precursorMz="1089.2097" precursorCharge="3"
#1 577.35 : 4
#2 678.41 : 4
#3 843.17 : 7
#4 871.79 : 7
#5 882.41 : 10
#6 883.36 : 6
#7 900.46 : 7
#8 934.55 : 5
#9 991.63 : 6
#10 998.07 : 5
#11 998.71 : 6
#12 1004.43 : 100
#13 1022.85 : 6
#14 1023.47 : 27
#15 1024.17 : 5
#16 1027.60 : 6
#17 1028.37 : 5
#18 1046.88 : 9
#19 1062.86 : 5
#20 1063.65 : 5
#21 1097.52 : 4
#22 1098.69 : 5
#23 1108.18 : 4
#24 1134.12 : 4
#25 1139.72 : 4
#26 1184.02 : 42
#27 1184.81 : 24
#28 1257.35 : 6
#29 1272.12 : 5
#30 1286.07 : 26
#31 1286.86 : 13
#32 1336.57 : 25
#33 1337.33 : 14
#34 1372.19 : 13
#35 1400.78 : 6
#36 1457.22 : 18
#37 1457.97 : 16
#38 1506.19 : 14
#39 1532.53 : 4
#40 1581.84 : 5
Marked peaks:
mz,ion
934.55,y10
991.63,y11
843.17,y19²⁺
1027.60,y23²⁺
1098.69,y25²⁺
1184.02,y27²⁺
1257.35,y28²⁺
1286.07,y29²⁺
1336.57,y30²⁺
1046.88,y36³⁺
900.46,b11
1581.84,b19
577.35,b8-H2O
678.41,b9-H2O
882.41,b11-H2O
883.36,b11-H2O iso1
Ranked matches:
* GAAGP(ox)PGATGFP(ox)GAAGRVGPP(ox)GPSGNAGPP(ox)GPP(ox)GPVGK: very low, 15%
* GAAGPP(ox)GATGFP(ox)GAAGRVGPP(ox)GPSGNAGPP(ox)GPPGP(ox)VGK: very low, 15%
Positional isomers that this scan does not fully resolve.

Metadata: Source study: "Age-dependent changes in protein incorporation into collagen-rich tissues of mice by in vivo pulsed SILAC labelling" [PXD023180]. Source organism: Mus musculus. Conditions of this sample: treatment: pulsed SILAC heavy lysine diet. Protease used: trypsin. MS2 fragmentation method: CID. Fragment masses are of low resolution, good to about 0.5 m/z.